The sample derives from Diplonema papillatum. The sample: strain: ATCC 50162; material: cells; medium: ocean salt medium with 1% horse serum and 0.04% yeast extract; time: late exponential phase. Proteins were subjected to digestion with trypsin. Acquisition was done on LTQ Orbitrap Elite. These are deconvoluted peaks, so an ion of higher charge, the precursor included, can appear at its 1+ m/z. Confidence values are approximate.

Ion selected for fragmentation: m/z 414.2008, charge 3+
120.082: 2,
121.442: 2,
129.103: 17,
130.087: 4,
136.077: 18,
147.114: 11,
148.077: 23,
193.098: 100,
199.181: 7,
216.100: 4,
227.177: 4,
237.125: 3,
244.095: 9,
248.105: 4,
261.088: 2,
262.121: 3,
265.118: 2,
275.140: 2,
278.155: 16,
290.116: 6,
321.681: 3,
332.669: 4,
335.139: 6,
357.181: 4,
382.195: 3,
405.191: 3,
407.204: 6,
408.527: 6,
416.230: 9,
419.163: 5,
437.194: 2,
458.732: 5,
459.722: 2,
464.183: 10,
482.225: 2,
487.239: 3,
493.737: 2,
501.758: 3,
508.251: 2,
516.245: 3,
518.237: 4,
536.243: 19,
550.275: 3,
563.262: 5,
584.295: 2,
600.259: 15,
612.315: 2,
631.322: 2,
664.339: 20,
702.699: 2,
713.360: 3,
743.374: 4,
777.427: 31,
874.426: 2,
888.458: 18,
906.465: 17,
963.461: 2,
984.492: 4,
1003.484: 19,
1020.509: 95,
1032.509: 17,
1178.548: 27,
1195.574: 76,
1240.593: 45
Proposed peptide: (cam)-YNEIKEEMK
Estimated confidence: strong, 85%
Other contenders: -
PTMs: carbamidomethylation on the N-terminus; Calculated mass: 1239.5805 Da; Precursor mass error: +0.0 ppm; Bonds covered: 8 of 8; Protein match: Elongation factor 1 alpha-like protein (C1K9U9); Observed mass: 1239.581 Da; Order not fixed by the main ion series: none
Fragment assignments: 147.11 [y_1], 278.16 [y_2], 407.20 [y_3], 536.24 [y_4], 664.34 [y_5], 332.67 [y_5++], 777.43 [y_6], 906.47 [y_7], 1020.51 [y_8], 335.14 [b_2], 464.18 [b_3], 963.46 [b_7], 482.23 [b_7++], 129.10 [y_1-H2O], 130.09 [y_1-NH3], 518.24 [y_4-H2O], 888.46 [y_7-H2O], 1003.48 [y_8-NH3], 501.76 [y_8-H2O++], 193.10 [a_1], 408.53 [prec-NH3+++], 1240.59 [prec], 216.10 [int(NE-CO)], 244.10 [int(NE)], 357.18 [int(NEI)], 136.08 [imm. Y]